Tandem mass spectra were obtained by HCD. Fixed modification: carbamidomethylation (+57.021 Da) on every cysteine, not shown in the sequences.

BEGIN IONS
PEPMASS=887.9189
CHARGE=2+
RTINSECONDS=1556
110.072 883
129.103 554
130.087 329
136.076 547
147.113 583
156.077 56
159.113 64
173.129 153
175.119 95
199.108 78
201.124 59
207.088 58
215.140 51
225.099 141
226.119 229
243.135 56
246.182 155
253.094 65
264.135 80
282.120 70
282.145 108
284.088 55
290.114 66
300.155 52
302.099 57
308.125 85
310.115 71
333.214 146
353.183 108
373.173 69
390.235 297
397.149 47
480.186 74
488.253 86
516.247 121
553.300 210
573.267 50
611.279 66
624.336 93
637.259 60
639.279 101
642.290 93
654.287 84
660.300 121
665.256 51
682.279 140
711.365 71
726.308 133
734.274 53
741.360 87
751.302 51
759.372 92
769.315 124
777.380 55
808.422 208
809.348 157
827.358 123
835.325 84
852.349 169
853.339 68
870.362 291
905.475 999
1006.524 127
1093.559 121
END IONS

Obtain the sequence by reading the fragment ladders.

The precursor m/z of 887.9189 at charge 2+ translates to a neutral mass of 1773.823 Da.

y series, reading in from the C-terminus, initial value water plus a proton (19.018):
y1 147.113: +128.095 = K
y2 246.182: +99.069 = V
y3 333.214: +87.032 = S
y4 390.235: +57.021 = G
y5 553.300: +163.065 = Y
y6 624.336: +71.036 = A
y7 711.365: +87.029 = S
y8 808.422: +97.057 = P
y9 905.475: +97.053 = P
y10 1006.524: +101.049 = T
y11 1093.559: +87.035 = S
MH+ exceeds the last y ion by 681.27, corresponding to a gap, left open

Reading the b ions from the N-terminus, with a proton (1.007) as the start:
b? 373.173: +372.166 = a gap consistent with W + W
b? 682.279: +309.106 = a gap, left open
b? 769.315: +87.036 = S
b? 870.362: +101.047 = T

Combined: <372.166><309.106>STPPSAYGSVK. These steps give only the mass of each gap.

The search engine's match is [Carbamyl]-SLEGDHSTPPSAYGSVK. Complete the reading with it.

[Carbamyl]-SLE accounts for the 372.166 gap (calc. 372.164).
GDH accounts for the 309.106 gap (calc. 309.107).
Peptide mass: 1773.817 Da (calculated).

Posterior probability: 99%
Annotated peaks:
- y1, 147.113
- y2, 246.182
- y3, 333.214
- y4, 390.235
- y5, 553.300
- y6, 624.336
- y7, 711.365
- y8, 808.422
- y9, 905.475
- y10, 1006.524
- y11, 1093.559
- b3, 373.173
- b6, 682.279
- b7, 769.315
- b8, 870.362
- y1-H2O, 129.103
- y1-NH3, 130.087
- b2-H2O, 226.119
- b7-H2O, 751.302
- b8-H2O, 852.349
- a6, 654.287
- internal TP, 199.108
- internal HS-H2O, 207.088
- internal LE-CO, 215.140
- internal HS, 225.099
- internal LE, 243.135
- internal DH, 253.094
- internal PPS-H2O, 264.135
- internal PPS, 282.145
- internal EGD-H2O, 284.088
- internal YGS-H2O, 290.114
- internal LEG, 300.155
- internal EGD, 302.099
- internal YGS, 308.125
- internal GDH, 310.115
- internal PPSA, 353.183
- internal GDHS, 397.149
- internal PPSAY, 516.247
- internal PPSAYG, 573.267
- imm H, 110.072
- imm Y, 136.076